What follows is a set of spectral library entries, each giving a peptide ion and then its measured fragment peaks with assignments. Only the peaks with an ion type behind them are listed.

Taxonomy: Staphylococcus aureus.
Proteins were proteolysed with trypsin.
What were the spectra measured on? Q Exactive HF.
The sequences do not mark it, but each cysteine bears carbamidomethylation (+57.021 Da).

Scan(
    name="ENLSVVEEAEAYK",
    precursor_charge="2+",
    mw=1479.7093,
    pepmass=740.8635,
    mz_values=[102.0555,129.1025,130.0865,136.0760,147.1130,226.0825,244.0931,310.1764,381.2134,426.1988,581.2937,839.3782,938.4478,1124.5492],
    intensity_values=[28,48,25,24,48,79,100,31,40,25,28,31,47,24],
    ann=["a1","y1-H2O","y1-NH3","immonium Y","y1","b2-H2O","b2","y2","y3","b4-H2O","y5","y7","y8","y10"]
)
Confidence: almost certain, 99%

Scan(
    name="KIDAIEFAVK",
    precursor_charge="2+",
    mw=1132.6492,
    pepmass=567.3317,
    mz_values=[84.0449,84.0814,86.0970,101.1078,102.0553,120.0810,129.1024,130.0864,147.1128,246.1812,300.1553,317.2182,390.1988,429.1971,464.2860,892.4765],
    intensity_values=[12,87,47,6,11,61,100,23,35,6,11,5,9,7,6,6],
    ann=["immonium E-H2O","immonium K-NH3","immonium L/I","a1","immonium E","immonium F","y1-H2O","y1-NH3","y1","y2","int. IDA","y3","int. IEF","int. DAIE","y4","y8"]
)
Confidence: almost certain, 99%